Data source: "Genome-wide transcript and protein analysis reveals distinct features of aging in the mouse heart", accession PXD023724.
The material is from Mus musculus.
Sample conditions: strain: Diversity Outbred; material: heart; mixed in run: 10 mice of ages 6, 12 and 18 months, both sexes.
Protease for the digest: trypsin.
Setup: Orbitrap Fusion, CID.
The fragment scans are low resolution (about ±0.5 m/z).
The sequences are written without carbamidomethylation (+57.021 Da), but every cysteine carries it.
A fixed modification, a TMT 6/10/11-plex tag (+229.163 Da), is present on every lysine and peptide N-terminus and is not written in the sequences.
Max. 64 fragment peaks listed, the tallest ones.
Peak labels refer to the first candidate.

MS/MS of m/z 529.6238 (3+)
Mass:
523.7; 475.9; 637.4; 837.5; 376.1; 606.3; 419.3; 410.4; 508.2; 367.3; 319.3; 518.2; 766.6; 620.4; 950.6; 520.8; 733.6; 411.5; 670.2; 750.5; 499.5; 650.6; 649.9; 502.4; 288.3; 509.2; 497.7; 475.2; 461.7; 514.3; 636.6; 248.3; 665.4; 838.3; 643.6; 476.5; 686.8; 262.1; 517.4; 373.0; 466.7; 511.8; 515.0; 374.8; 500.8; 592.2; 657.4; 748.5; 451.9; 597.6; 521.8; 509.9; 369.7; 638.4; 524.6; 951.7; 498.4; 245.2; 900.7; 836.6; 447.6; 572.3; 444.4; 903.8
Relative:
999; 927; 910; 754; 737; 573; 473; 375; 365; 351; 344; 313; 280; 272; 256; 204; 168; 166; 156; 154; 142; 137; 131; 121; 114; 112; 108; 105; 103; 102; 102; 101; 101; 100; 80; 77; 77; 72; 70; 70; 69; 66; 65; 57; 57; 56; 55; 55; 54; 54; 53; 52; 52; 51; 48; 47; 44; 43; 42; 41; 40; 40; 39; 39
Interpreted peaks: 637.4: y3, 319.3: y3++, 750.5: y4, 461.7: y6++, 497.7: y7++, 665.4: b5, 837.5: b7, 419.3: b7++, 950.6: b8, 475.9: b8++, 606.3: b10++, 620.4: y3-NH3, 733.6: y4-NH3, 374.8: b6-H2O++, 410.4: b7-H2O++, 523.7: precursor-H2O+++, 638.4: y3 13C, 838.3: b7 13C, 951.7: b8 13C
Match: SGYGATALNM[+15.9949]K
How sure: 0.99
Elemental formula: C63[13C]8H117N15[15N]2O21S
Error: -2.8 ppm
Share of listed intensity explained: 56%
Bonds covered: 5 of 10
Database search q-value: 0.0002
Species: Mus musculus
Observed mass: 1585.850 Da